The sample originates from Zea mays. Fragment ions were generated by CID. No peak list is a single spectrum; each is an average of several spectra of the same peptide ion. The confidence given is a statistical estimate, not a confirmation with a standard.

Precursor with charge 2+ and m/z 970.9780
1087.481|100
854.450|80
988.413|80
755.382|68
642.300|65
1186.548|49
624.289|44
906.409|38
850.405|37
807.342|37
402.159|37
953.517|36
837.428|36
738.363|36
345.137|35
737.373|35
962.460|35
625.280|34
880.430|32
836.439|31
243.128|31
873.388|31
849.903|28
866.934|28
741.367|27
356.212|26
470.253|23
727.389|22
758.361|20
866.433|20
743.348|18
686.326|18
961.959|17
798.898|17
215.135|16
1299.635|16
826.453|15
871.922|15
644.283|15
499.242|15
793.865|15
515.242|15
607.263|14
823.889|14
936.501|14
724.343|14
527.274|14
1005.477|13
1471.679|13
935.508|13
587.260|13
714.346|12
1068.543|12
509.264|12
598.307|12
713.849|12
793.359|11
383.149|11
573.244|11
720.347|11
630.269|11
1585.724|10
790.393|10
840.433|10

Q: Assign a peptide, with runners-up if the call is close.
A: {"ELINGDLVVDDKDIGYY": "very strong, 99%"}

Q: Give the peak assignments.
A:
215.135	a2+
243.128	b2+
345.137	y2+
356.212	b3+
402.159	y3+
470.253	b4+
509.264	b5-H2O+
515.242	y4+
527.274	b5+
624.289	b6-H2O+
625.280	b6-NH3+
630.269	y5+
642.300	b6+
713.849	b13++
714.346	b13++ 13C
727.389	a7+
737.373	b7-H2O+
738.363	b7-NH3+
755.382	b7+
758.361	y6+
790.393	b15-NH3++
793.359	y14++
793.865	y14++ 13C
798.898	b15++
826.453	a8+
836.439	b8-H2O+
837.428	b8-NH3+
849.903	y15++
850.405	y15++ 13C
854.450	b8+
871.922	b16-NH3++
873.388	y7+
880.430	b16++
935.508	b9-H2O+
936.501	b9-H2O+ 13C
953.517	b9+
961.959	parent-H2O++
962.460	parent-NH3++
988.413	y8+
1068.543	b10+
1087.481	y9+
1186.548	y10+
1299.635	y11+
1471.679	y13+
1585.724	y14+

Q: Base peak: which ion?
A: Peak m/z 1087.481 -> y9+: the last 9 residues (VDDKDIGYY), charge 1+.

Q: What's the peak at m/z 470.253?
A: The ion b4+ gives the peak at m/z 470.253; it corresponds to the first 4 residues (ELIN), charge 1+.

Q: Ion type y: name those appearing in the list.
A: y2, y3, y4, y5, y6, y7, y8, y9, y10, y11, y13, y14 and y15.